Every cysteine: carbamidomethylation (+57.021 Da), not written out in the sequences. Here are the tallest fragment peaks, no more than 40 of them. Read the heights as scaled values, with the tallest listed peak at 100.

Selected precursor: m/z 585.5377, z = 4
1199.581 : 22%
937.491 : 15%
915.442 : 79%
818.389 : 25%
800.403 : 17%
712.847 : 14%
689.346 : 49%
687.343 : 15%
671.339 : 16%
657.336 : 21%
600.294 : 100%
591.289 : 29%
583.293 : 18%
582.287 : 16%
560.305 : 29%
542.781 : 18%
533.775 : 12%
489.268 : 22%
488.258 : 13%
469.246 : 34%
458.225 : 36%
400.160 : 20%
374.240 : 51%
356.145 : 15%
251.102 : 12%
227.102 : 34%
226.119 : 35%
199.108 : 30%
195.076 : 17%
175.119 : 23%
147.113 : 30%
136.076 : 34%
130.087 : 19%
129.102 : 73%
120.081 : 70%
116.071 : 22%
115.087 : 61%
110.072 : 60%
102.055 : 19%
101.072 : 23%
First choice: FDHLRKEASDPQPEEADGGLK (confidence 99%)
Formula: C100H155N29O36; Precursor error: +1.2 ppm; Cleavages seen: 10 of 20; Organism: Homo sapiens; Measured neutral mass: 2338.122 Da; Order taken from the database: F1-H3, L4-S9, P11-Q12, G18-L20
Ions assigned:
  101.07 imm. Q
  102.06 imm. E
  110.07 imm. H
  120.08 imm. F
  129.10 y1-H2O
  130.09 y1-NH3
  147.11 y1
  199.11 int PE-CO
  226.12 int PQ
  227.10 int PE
  356.15 int PEE
  374.24 y4
  400.16 b3
  458.23 y9²⁺
  489.27 y5
  533.78 b9-H2O²⁺
  542.78 b9²⁺
  560.31 y6
  591.29 b10-H2O²⁺
  600.29 b10²⁺
  671.34 y7-H2O
  689.35 y7
  712.85 b12²⁺
  818.39 y8
  915.44 y9
  1199.58 b10

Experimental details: This one is from Homo sapiens. Sample conditions: material: peripheral blood mononuclear cells; treatment: inflammatory stimulation plus dexamethasone; extract: nuclear proteins; method: Q Exactive LC-MS/MS. The proteins had been digested by trypsin. Fragmentation used: HCD.